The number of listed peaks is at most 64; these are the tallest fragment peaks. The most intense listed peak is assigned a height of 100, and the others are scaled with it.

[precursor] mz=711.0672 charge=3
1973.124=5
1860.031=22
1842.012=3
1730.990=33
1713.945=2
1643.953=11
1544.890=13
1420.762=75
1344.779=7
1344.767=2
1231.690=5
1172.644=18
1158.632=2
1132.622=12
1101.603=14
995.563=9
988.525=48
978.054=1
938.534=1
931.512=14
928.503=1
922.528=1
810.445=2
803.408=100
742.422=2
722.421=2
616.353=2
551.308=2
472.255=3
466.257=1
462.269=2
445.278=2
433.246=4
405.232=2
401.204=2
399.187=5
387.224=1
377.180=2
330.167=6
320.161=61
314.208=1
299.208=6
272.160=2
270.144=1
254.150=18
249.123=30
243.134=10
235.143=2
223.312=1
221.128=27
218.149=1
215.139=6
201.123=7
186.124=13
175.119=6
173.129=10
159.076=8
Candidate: ASLESVTVIVHGKVHENLAK
Estimated confidence: 0.99
Alternatives: none
Error: +0.0 ppm | Cleavages seen: 14 of 19 | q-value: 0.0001 | From protein: Uncharacterized protein (NVIE_014250, A0A060HK41) | Position in protein: 247-266 | Residues whose order the peaks leave open: A1-S2, V14-E16, N17-L18, A19-K20
Fragment ions:
1973.124=5 (y18)
1860.031=22 (y17)
1842.012=3 (y17-H2O)
1730.990=33 (y16)
1713.945=2 (y16-NH3)
1643.953=11 (y15)
1544.890=13 (y14)
1420.762=75 (?)
1344.779=7 (y12)
1344.767=2 (?)
1231.690=5 (y11)
1172.644=18 (?)
1158.632=2 (?)
1132.622=12 (y10)
1101.603=14 (?)
995.563=9 (y9)
988.525=48 (?)
978.054=1 (y18-H2O²⁺)
938.534=1 (y8)
931.512=14 (?)
928.503=1 (?)
922.528=1 (?)
810.445=2 (y7)
803.408=100 (?)
742.422=2 (?)
722.421=2 (y13²⁺)
616.353=2 (y11²⁺)
551.308=2 (?)
472.255=3 (?)
466.257=1 (?)
462.269=2 (?)
445.278=2 (y4)
433.246=4 (?)
405.232=2 (?)
401.204=2 (b4)
399.187=5 (?)
387.224=1 (internal SVTV)
377.180=2 (?)
330.167=6 (internal SLE)
320.161=61 (?)
314.208=1 (y3-NH3)
299.208=6 (?)
272.160=2 (b3)
270.144=1 (?)
254.150=18 (b3-H2O)
249.123=30 (?)
243.134=10 (?)
235.143=2 (?)
223.312=1 (?)
221.128=27 (?)
218.149=1 (y2)
215.139=6 (?)
201.123=7 (y2-NH3)
186.124=13 (?)
175.119=6 (?)
173.129=10 (?)
159.076=8 (b2)

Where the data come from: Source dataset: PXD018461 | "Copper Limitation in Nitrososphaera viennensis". The analysed material came from Nitrososphaera viennensis EN76. Conditions of this sample: strain: EN76; material: cells; treatment: copper limitation (TETA chelator); time: 13 days; extract: TRIzol protein extract. The sample was digested using trypsin. These spectra were measured on Q Exactive Plus. Fragments with a clear isotope pattern were recalculated as singly charged ions.